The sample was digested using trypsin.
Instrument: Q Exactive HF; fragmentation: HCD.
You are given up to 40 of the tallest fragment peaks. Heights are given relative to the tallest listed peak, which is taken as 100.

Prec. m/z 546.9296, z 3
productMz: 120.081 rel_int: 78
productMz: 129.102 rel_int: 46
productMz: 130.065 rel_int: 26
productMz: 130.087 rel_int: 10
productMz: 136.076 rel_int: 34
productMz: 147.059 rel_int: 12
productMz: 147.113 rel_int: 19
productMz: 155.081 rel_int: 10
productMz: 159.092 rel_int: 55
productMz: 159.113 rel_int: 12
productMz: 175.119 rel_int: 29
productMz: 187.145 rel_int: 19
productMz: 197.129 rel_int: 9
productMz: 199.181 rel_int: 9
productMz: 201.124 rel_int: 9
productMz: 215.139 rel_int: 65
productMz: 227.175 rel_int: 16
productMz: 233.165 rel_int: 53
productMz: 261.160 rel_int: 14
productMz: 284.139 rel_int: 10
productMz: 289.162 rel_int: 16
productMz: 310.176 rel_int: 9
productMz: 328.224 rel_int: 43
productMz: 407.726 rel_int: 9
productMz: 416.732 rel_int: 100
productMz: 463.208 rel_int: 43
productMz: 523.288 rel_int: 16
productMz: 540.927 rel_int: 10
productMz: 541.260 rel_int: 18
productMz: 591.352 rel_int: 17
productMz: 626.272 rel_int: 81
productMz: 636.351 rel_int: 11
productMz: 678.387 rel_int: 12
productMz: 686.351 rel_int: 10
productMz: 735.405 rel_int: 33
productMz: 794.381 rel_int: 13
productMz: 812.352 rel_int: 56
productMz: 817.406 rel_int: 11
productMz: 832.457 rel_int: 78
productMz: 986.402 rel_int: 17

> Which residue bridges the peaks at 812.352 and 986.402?
The step is 174.050; cysteine (C) with propionamide has residue mass 174.046 and matches it.

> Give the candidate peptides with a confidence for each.
QLKPWC[+71.0371]WYC[+71.0371]NR
P(correct): 0.99
Close rivals: none

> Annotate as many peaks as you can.
136.076 (Y immonium), 159.092 (W immonium), 175.119 (y1), 289.162 (y2), 463.208 (y3), 540.927 (p-H2O³⁺), 541.260 (p-H2O³⁺ iso1), 626.272 (y4), 636.351 (b5-NH3), 812.352 (y5), 986.402 (y6)

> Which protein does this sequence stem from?
BUB3-interacting and GLEBS motif-containing protein ZNF207 (ZNF207, O43670), residues 8 to 18.

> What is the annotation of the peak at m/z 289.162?
The annotation at m/z 289.162 is y2, which stands for the last 2 residues (NR), charge 1+.

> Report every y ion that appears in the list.
y1, y2, y3, y4, y5 and y6.

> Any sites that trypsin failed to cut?
None present.